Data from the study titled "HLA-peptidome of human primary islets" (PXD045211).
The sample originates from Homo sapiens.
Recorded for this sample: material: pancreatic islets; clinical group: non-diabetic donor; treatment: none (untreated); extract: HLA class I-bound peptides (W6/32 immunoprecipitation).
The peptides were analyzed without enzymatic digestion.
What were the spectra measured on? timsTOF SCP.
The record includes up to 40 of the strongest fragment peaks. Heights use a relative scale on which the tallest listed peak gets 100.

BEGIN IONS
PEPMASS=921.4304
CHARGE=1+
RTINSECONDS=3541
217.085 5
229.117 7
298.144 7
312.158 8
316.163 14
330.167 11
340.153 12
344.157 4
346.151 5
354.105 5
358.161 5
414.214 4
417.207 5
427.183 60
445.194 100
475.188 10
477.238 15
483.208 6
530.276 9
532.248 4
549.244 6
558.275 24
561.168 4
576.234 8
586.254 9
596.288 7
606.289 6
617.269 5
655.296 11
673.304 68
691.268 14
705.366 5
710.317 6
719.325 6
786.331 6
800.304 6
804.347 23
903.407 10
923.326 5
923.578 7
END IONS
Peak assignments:
m/z 477.238: y(4)
m/z 606.289: y(5)
m/z 229.117: b(2)
m/z 445.194: b(4)
m/z 558.275: b(5)
m/z 673.304: b(6)
m/z 804.347: b(7)
m/z 427.183: b(4)-H2O
m/z 655.296: b(6)-H2O
m/z 786.331: b(7)-H2O
m/z 530.276: a(5)
m/z 903.407: precursor-H2O
m/z 217.085: int(SE)
m/z 312.158: int(ISE-H2O)
m/z 330.167: int(ISE)
m/z 340.153: int(ELD-H2O)
m/z 358.161: int(ELD)
Suggested sequence: DISELDMV, 99%
Modifications: none | Theoretical neutral mass: 920.4161 Da | Mass error: +7.6 ppm | From protein: Negative elongation factor A (NELFA, Q9H3P2) | Residues whose order the peaks leave open: D1-I2